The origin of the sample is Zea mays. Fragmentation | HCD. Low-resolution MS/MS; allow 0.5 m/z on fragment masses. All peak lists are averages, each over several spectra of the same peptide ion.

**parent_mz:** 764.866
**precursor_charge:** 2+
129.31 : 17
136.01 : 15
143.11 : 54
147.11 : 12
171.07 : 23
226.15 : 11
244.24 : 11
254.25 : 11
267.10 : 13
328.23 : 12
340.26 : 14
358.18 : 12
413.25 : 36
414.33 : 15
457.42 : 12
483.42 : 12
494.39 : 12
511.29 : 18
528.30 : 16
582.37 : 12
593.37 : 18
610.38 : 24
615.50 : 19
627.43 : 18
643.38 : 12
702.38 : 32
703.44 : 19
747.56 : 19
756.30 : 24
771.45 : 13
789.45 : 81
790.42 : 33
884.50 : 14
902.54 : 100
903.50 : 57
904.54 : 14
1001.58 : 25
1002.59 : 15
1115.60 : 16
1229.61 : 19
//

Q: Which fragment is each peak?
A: 143.11 is a2+, 147.11 is y1+, 171.07 is b2+, 413.25 is y3+, 511.29 is b5-NH3+ or y4-NH3+, 528.30 is y4+ or b5+, 610.38 is b6-NH3+, 615.50 is y11++ or y5+, 627.43 is b6+, 702.38 is y6+, 771.45 is y7-H2O+, 789.45 is y7+, 790.42 is y7+ iso1, 884.50 is y8-H2O+, 902.54 is y8+, 903.50 is y8+ iso1, 1001.58 is y9+ or b10+, 1115.60 is y10+, 1229.61 is y11+

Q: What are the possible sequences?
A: GIENNVLSSSDHEK
Estimated probability: 99%
Competing matches: none

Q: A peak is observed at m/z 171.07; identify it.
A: m/z 171.07 corresponds to b2+, i.e. the first 2 residues (GI), charge 1+.

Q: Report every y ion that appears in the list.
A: y1, y3, y6, y7, y8, y10 and y11.

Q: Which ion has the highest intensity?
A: It is y8+ at m/z 902.54: the last 8 residues (LSSSDHEK), charge 1+.